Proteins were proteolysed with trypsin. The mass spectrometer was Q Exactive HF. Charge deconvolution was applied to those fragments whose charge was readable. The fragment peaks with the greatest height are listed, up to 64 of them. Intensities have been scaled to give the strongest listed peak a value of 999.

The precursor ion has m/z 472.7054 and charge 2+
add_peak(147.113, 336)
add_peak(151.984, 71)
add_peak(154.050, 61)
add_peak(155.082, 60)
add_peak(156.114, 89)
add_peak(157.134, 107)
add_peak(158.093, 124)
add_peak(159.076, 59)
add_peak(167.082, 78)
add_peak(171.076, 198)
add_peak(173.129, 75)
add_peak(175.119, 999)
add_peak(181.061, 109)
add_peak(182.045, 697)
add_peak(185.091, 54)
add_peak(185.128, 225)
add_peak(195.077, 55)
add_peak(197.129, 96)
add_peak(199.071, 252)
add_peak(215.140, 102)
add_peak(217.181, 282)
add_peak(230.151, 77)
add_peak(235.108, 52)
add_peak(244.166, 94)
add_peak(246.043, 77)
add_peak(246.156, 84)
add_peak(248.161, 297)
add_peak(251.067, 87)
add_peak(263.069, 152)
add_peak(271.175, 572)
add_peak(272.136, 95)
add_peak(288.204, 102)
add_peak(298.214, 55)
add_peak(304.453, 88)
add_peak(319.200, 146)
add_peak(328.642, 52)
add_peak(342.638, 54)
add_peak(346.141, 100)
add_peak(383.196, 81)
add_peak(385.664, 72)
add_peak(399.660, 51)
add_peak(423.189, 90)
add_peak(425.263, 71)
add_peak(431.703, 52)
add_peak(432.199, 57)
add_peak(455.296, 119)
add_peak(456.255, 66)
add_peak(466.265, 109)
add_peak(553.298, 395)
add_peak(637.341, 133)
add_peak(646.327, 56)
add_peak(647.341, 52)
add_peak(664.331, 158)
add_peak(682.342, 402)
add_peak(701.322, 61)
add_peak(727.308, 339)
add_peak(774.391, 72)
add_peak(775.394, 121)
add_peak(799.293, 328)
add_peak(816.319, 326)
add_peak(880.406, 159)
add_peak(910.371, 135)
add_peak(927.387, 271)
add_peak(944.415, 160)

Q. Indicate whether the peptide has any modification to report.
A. Yes. Reportable: oxidation on M2.

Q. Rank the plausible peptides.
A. DM[Oxidation]ESFATK
P(correct): 0.99

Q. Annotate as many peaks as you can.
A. 682.342 [y6], 553.298 [y5], 147.113 [y1], 248.161 [y2], 199.071 [b2-CH4SO], 664.331 [y6-H2O], 263.069 [b2], 319.200 [y3], 466.265 [y4], 230.151 [y2-H2O]

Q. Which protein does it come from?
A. Origin recognition complex subunit 3 (ORC3, Q9UBD5), residues 221 to 228.